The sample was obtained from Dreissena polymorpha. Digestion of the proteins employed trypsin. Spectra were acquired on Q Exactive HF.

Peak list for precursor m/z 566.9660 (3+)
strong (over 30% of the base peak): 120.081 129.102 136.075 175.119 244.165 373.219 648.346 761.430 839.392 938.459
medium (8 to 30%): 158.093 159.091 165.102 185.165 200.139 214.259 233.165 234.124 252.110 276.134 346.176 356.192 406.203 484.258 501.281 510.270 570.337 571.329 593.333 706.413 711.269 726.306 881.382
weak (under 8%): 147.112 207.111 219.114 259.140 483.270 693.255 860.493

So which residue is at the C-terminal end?
Arginine (R)

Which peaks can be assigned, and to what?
{"y1": 175.119, "y3": 373.219, "y4": 501.281, "y5": 648.346, "y6": 761.430, "y7": 860.493, "b6": 726.306, "b7": 839.392, "b8": 938.459, "y1-NH3": 158.093, "y2-NH3": 259.140, "y3-NH3": 356.192, "y4-H2O": 483.270, "internal FQ": 276.134, "immonium F": 120.081, "immonium Y": 136.075}

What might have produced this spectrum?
{"FGYKDDIVLFQPTR": "high"}

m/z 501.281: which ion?
The peak at m/z 501.281 is the ion y4, which here means the last 4 residues (QPTR), charge 1+.

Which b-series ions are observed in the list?
b6, b7 and b8.

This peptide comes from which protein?
Protein disulfide-isomerase (DPMN_114495, A0A9D4QRL5), residues 187 to 200.

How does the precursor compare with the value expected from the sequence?
The theoretical value, m/z 566.9665, yields a relative error of -0.9 ppm.